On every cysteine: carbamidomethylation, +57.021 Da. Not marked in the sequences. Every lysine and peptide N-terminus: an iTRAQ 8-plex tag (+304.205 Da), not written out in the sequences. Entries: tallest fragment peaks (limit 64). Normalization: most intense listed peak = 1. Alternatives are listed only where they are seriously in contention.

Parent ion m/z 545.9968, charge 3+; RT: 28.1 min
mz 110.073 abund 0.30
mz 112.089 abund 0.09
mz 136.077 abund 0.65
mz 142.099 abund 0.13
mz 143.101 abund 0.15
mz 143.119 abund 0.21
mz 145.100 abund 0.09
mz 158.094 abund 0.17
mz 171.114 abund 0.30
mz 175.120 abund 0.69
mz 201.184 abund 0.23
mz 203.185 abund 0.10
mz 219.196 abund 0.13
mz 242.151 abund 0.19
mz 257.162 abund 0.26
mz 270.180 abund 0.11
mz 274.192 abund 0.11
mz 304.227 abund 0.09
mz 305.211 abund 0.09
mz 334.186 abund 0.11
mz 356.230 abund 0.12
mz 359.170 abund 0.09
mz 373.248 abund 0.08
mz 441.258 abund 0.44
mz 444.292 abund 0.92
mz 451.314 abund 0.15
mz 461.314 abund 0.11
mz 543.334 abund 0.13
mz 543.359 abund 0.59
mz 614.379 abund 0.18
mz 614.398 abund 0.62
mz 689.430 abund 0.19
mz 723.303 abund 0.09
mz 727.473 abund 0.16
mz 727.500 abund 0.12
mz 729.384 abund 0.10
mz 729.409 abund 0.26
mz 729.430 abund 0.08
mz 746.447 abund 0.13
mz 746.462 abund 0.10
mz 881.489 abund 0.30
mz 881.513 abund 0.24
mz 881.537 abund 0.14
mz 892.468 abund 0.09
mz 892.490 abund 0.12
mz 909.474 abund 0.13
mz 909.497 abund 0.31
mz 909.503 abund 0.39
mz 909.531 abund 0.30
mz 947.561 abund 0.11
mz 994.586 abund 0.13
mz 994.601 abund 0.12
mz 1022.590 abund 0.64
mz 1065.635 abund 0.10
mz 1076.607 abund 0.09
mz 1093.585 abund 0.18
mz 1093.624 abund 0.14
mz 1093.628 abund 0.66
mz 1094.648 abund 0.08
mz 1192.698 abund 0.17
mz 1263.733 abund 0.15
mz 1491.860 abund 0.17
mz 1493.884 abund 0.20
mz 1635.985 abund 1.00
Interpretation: RVEGYLAVAVVR
Certainty: 99%
Modifications: only the fixed ones
Chemical formula: C67[13C]7H126N21[15N]O19
Theoretical neutral mass: 1634.9775 Da
Matched intensity: 61%
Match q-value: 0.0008
Observed mass: 1634.969 Da
Order not shown by the fragments: none
Ion assignments:
mz 110.073 abund 0.30 [?]
mz 112.089 abund 0.09 [?]
mz 136.077 abund 0.65 [immonium Y]
mz 142.099 abund 0.13 [?]
mz 143.101 abund 0.15 [?]
mz 143.119 abund 0.21 [?]
mz 145.100 abund 0.09 [?]
mz 158.094 abund 0.17 [y1-NH3+]
mz 171.114 abund 0.30 [?]
mz 175.120 abund 0.69 [y1+]
mz 201.184 abund 0.23 [?]
mz 203.185 abund 0.10 [?]
mz 219.196 abund 0.13 [?]
mz 242.151 abund 0.19 [int AVA]
mz 257.162 abund 0.26 [y2-NH3+]
mz 270.180 abund 0.11 [int VAV]
mz 274.192 abund 0.11 [y2+]
mz 304.227 abund 0.09 [?]
mz 305.211 abund 0.09 [tag ion]
mz 334.186 abund 0.11 [?]
mz 356.230 abund 0.12 [y3-NH3+]
mz 359.170 abund 0.09 [?]
mz 373.248 abund 0.08 [?]
mz 441.258 abund 0.44 [?]
mz 444.292 abund 0.92 [y4+]
mz 451.314 abund 0.15 [?]
mz 461.314 abund 0.11 [b1+]
mz 543.334 abund 0.13 [?]
mz 543.359 abund 0.59 [y5+]
mz 614.379 abund 0.18 [?]
mz 614.398 abund 0.62 [y6+]
mz 689.430 abund 0.19 [b3+]
mz 723.303 abund 0.09 [?]
mz 727.473 abund 0.16 [y7+]
mz 727.500 abund 0.12 [?]
mz 729.384 abund 0.10 [?]
mz 729.409 abund 0.26 [?]
mz 729.430 abund 0.08 [b4-NH3+]
mz 746.447 abund 0.13 [b4+]
mz 746.462 abund 0.10 [?]
mz 881.489 abund 0.30 [?]
mz 881.513 abund 0.24 [a5+]
mz 881.537 abund 0.14 [?]
mz 892.468 abund 0.09 [?]
mz 892.490 abund 0.12 [b5-NH3+]
mz 909.474 abund 0.13 [?]
mz 909.497 abund 0.31 [?]
mz 909.503 abund 0.39 [b5+]
mz 909.531 abund 0.30 [?]
mz 947.561 abund 0.11 [y9+]
mz 994.586 abund 0.13 [?]
mz 994.601 abund 0.12 [a6+]
mz 1022.590 abund 0.64 [b6+]
mz 1065.635 abund 0.10 [a7+]
mz 1076.607 abund 0.09 [y10+]
mz 1093.585 abund 0.18 [?]
mz 1093.624 abund 0.14 [?]
mz 1093.628 abund 0.66 [b7+]
mz 1094.648 abund 0.08 [?]
mz 1192.698 abund 0.17 [b8+]
mz 1263.733 abund 0.15 [b9+]
mz 1491.860 abund 0.17 [?]
mz 1493.884 abund 0.20 [?]
mz 1635.985 abund 1.00 [p+]

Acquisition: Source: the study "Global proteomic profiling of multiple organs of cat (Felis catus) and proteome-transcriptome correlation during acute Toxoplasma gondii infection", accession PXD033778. Source species: Felis catus. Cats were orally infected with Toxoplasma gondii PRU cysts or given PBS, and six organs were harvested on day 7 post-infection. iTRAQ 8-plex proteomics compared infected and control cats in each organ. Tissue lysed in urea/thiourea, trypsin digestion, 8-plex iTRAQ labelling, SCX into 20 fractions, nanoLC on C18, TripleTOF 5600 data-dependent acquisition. The sample: time: 7 days post-infection. The protein sample was treated with trypsin for digestion. Instrument used: TripleTOF 5600.